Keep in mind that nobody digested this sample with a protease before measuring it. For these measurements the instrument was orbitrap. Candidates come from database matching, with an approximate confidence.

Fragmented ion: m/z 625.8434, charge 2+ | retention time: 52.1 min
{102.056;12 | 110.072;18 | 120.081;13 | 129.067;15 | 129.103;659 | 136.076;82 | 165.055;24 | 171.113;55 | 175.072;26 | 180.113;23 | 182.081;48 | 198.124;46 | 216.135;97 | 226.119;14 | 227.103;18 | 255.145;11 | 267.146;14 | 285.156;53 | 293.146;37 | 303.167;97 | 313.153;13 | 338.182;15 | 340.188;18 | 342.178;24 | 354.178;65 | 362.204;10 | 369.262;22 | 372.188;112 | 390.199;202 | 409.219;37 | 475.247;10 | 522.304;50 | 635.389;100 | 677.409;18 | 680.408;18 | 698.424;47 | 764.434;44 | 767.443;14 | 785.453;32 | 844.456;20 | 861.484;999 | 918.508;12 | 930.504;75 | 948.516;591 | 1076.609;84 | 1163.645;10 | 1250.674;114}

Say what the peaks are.
182.081 -> y(1); 338.182 -> y(2); 409.219 -> y(3); 522.304 -> y(4); 635.389 -> y(5); 764.434 -> y(6); 861.484 -> y(7); 948.516 -> y(8); 1076.609 -> y(9); 1163.645 -> y(10); 175.072 -> b(2); 303.167 -> b(3); 390.199 -> b(4); 844.456 -> y(7)-NH3; 930.504 -> y(8)-H2O; 285.156 -> b(3)-H2O; 372.188 -> b(4)-H2O; 362.204 -> a(4); 1250.674 -> precursor; 198.124 -> internal-SK-H2O; 216.135 -> internal-SK; 227.103 -> internal-PE; 340.188 -> internal-PEL; 680.408 -> internal-PELLAR; 102.056 -> immonium E; 136.076 -> immonium Y

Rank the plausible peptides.
SSKSPELLARY
Reliability: 99%
Not ruled out: none found

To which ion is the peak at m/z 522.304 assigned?
The ion at m/z 522.304 is y(4), corresponding to the last 4 residues (LARY), charge 1+.

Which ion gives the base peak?
That peak, m/z 861.484, is y(7): the last 7 residues (PELLARY), charge 1+.